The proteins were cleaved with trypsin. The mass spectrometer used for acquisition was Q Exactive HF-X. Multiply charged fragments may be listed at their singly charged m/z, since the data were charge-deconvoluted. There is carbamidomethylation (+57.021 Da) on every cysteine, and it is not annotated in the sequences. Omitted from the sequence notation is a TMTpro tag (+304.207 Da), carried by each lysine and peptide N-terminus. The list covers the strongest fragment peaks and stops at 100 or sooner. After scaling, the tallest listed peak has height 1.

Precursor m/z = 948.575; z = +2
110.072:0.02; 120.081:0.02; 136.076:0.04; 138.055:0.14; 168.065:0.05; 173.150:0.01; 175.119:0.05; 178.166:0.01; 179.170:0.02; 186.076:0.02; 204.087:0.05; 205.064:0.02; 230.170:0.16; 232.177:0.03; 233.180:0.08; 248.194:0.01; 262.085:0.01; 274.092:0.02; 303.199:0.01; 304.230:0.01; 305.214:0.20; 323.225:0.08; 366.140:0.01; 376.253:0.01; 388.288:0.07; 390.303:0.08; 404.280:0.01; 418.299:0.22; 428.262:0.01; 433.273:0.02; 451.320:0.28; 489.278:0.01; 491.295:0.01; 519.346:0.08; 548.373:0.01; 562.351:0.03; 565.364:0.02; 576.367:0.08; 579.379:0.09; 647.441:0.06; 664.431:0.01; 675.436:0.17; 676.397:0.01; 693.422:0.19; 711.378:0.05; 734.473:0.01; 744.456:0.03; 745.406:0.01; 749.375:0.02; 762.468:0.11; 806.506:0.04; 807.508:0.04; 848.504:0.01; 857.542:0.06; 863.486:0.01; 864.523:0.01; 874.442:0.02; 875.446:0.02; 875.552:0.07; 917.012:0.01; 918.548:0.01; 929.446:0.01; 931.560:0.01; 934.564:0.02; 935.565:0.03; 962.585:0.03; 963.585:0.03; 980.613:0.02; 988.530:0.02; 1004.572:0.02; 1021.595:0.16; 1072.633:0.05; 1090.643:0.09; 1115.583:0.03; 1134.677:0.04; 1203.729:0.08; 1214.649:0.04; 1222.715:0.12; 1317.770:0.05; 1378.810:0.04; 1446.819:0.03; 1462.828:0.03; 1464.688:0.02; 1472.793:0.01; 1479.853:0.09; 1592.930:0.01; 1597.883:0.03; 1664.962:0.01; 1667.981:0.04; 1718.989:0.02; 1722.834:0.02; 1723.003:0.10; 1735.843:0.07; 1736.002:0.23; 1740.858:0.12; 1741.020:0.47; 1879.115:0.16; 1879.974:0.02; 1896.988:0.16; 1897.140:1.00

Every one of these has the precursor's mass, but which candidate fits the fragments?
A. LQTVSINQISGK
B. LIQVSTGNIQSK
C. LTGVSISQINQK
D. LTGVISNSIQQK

LTGVSISQINQK (C). Matched b and y fragment ions: 2 for A, 2 for B, 17 for C and 9 for D.

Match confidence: 0.99
Interpreted peaks:
451.320: y1
418.299: b1
305.214: whole tag
693.422: y3
675.436: b4
1021.595: y6
762.468: b5
1090.643: b8
579.379: y2
519.346: b2
1203.729: b9
576.367: b3
390.303: a1
875.552: b6
857.542: b6-H2O
647.441: a4
1072.633: b8-H2O
1317.770: b10
806.506: y4
1134.677: y7
744.456: b5-H2O
562.351: y2-NH3
962.585: b7
934.564: y5
1004.572: y6-NH3
734.473: a5
548.373: a3
676.397: y3-NH3